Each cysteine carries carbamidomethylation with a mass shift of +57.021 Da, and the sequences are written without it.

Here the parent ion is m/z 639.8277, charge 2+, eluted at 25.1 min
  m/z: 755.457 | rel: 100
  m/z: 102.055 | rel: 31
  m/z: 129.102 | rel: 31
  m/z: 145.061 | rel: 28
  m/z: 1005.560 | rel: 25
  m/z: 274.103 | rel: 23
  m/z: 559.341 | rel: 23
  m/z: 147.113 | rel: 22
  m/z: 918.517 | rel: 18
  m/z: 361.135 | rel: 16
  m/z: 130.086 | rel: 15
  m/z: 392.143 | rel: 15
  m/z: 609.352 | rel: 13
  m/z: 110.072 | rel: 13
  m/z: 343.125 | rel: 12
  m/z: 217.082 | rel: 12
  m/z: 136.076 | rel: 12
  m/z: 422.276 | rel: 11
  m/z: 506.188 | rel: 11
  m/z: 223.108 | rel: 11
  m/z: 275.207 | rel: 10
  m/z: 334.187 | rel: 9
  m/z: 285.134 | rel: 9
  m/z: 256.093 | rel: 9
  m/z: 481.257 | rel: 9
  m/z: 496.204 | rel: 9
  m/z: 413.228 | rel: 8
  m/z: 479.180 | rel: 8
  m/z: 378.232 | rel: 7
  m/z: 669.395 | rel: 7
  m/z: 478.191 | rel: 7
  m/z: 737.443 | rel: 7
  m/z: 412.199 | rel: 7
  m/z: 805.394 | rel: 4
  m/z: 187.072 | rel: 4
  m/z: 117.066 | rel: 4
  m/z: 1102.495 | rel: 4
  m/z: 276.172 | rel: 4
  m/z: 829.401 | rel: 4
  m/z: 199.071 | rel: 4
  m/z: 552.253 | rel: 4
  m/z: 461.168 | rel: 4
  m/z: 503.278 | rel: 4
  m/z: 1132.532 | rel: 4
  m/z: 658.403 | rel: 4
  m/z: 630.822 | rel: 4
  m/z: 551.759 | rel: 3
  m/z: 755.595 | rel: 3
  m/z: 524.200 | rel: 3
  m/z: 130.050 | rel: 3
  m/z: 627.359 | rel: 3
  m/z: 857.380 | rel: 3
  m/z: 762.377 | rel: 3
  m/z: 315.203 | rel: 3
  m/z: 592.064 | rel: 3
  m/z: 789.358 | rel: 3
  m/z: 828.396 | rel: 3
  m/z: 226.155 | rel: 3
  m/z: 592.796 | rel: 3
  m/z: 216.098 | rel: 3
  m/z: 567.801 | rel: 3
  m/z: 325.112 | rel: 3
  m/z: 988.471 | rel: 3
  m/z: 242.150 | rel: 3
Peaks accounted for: 147.113 [y1 +K] | 275.207 [y2 +K] | 422.276 [y3 +F] | 658.403 [y5 +VH] | 755.457 [y6 +P] | 378.232 [y6^2+] | 918.517 [y7 +Y] | 1005.560 [y8 +S] | 503.278 [y8^2+] | 567.801 [y9^2+ +E] | 145.061 [b2 +SG] | 274.103 [b3 +E] | 361.135 [b4 +S] | 524.200 [b5 +Y] | 857.380 [b8 +PVH] | 1132.532 [b10 +FK] | 129.102 [y1-18] | 130.086 [y1-17] | 256.093 [b3-18] | 343.125 [b4-18] | 506.188 [b5-18] | 117.066 [a2] | 496.204 [a5] | 630.822 [prec-18^2+] | 187.072 [internal GE] | 199.071 [internal ES-18] | 217.082 [internal ES] | 276.172 [internal FK] | 285.134 [internal HF] | 334.187 [internal PVH] | 413.228 [internal HFK] | 481.257 [internal PVHF] | 609.352 [internal PVHFK] | 102.055 [imm E] | 110.072 [imm H] | 136.076 [imm Y]
First choice: SGESYPVHFKK (confidence 99%)
Modifications: none | Monoisotopic mass: 1277.6404 Da | Intensity explained: 77% | Neutral mass: 1277.641 Da | Order not shown by the fragments: S1-G2, V7-H8

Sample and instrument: The sample comes from Homo sapiens. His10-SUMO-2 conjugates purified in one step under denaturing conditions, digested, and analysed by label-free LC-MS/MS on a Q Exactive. Experimental condition: strain: U2OS; treatment: hydroxyurea; time: 24 h; extract: His10-SUMO-2 conjugate purification (denaturing). Proteins were proteolysed with trypsin. Frag. method: HCD.